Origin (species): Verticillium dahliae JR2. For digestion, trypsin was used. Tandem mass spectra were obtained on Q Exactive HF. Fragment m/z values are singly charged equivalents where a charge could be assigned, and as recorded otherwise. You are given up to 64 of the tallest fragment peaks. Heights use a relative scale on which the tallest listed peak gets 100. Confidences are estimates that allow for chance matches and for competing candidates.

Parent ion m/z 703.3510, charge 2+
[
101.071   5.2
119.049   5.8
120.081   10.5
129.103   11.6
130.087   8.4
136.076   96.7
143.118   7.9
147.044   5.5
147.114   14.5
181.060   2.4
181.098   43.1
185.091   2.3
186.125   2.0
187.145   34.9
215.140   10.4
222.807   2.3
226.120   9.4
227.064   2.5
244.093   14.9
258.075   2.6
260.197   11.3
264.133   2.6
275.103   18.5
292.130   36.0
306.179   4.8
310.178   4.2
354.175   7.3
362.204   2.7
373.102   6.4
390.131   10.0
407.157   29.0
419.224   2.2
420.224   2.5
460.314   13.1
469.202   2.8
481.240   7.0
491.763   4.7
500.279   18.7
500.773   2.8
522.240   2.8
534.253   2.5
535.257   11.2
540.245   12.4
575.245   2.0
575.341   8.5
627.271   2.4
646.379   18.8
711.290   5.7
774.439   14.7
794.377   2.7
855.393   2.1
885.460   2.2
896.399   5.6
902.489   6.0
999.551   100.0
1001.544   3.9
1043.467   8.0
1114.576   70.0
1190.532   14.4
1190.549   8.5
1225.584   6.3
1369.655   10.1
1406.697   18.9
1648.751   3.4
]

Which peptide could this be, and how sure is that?
YQDPQQADSILK - secure

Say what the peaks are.
999.551 y9 | 136.076 immonium Y | 1114.576 y10 | 292.130 b2 | 407.157 b3 | 646.379 y6 | 500.279 y9++ | 275.103 b2-NH3 | 244.093 internal QD | 774.439 y7 | 147.114 y1 | 460.314 y4 | 540.245 internal PQQAD | 129.103 y1-H2O | 260.197 y2 | 390.131 b3-NH3 | 226.120 internal PQ | 575.341 y5 | 130.087 y1-NH3 | 354.175 internal PQQ | 902.489 y8 | 101.071 immonium Q | 491.763 y9-NH3++ | 469.202 internal QDPQ | 264.133 a2 | 627.271 internal PQQADS

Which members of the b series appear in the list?
b2 and b3.

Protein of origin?
Synaptobrevin homolog YKT6 (VDGE_08948, A0A444S5G4), residues 158 to 169 (other genes whose proteins hold it: 1).